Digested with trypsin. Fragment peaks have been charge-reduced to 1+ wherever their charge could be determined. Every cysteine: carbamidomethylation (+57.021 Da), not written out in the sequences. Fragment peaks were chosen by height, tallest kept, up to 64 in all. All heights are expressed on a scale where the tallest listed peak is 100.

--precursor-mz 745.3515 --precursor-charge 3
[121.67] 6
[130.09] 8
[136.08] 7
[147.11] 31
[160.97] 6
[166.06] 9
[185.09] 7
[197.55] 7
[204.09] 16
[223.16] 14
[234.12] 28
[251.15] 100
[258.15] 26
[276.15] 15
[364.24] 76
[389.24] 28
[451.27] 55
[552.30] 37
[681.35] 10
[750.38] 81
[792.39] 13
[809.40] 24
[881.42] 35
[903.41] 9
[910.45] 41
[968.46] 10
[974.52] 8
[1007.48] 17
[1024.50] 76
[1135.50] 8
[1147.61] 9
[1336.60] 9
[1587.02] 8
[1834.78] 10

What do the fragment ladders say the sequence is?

With a charge of 3+, the precursor at m/z 745.3515 amounts to 2233.033 Da as a neutral molecule.

Series: y; read from: C-terminus; start: water plus a proton (19.018):
y1 147.11: +128.09 = K
y2 276.15: +129.04 = E
y3 389.24: +113.09 = L/I
y4 552.30: +163.06 = Y
y5 681.35: +129.05 = E
y6 809.40: +128.05 = Q
y7 910.45: +101.05 = T
y8 1024.50: +114.05 = N
Going from the last y ion to the whole peptide (MH+): 1209.54 = an open gap

b ladder as read from the N-terminus, with a proton (1.007) as the base:
b2 251.15: +250.14 = a gap (could be H + L/I, in either order)
b3 364.24: +113.09 = L/I
b4 451.27: +87.03 = S
b 750.38: +299.11 = an open gap
b 881.42: +131.04 = M
b 968.46: +87.04 = S

From b 968.46, y 1024.50 and the neutral mass: 242.09 = a gap (could be N + Q, in either order)

From these steps alone: [250.14]LS[299.11]MS[242.09]NTQEYLEK. Leu and Ile weigh the same, so both are written L.

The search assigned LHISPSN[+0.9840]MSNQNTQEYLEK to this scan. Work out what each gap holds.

Gap 250.14 -> LH (250.143)
Gap 299.11 -> PSN[+0.9840] (299.112)
Gap 242.09 -> NQ (242.102)
The whole peptide comes to 2233.032 Da, against 2233.033 measured.

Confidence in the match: 0.95
Ion assignments:
* 147.11 = y1+
* 276.15 = y2+
* 389.24 = y3+
* 552.30 = y4+
* 681.35 = y5+
* 809.40 = y6+
* 910.45 = y7+
* 1024.50 = y8+
* 251.15 = b2+
* 364.24 = b3+
* 451.27 = b4+
* 750.38 = b7+
* 881.42 = b8+
* 968.46 = b9+
* 130.09 = y1-NH3+
* 258.15 = y2-H2O+
* 1007.48 = y8-NH3+
* 1336.60 = y11-NH3+
* 223.16 = a2+
* 185.09 = int SP
* 136.08 = imm. Y